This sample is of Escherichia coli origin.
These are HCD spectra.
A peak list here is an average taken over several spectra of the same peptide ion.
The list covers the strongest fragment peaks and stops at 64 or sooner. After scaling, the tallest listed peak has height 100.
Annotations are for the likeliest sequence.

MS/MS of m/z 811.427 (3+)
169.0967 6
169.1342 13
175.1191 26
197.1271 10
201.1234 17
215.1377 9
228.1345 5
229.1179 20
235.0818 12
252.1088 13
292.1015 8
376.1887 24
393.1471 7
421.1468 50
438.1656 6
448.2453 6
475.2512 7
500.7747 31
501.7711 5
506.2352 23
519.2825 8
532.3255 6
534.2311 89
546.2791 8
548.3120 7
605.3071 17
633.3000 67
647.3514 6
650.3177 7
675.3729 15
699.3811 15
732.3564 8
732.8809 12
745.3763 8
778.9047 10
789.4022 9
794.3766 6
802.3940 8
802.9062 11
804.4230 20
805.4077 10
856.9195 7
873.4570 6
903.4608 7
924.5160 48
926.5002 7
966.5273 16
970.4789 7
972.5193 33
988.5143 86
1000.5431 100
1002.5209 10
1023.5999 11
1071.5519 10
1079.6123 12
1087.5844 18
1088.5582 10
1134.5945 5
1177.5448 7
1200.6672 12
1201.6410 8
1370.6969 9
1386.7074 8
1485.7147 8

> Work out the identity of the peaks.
{"y1": 175.12, "y4": 448.25, "y5": 519.28, "y6": 675.37, "y7": 804.42, "y8": 903.46, "y9": 1000.54, "y9 2+": 500.77, "y11": 1200.67, "y13": 1386.71, "b2": 229.12, "b3": 376.19, "b4": 475.25, "b5": 546.28, "b7": 745.38, "y10-H2O 2+": 548.31, "y19-H2O 2+": 970.48, "a2": 201.12, "prec-H2O 3+": 805.41}

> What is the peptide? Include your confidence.
DLFVAQASLTGESLPVEK[Formyl]AATTR (0.99)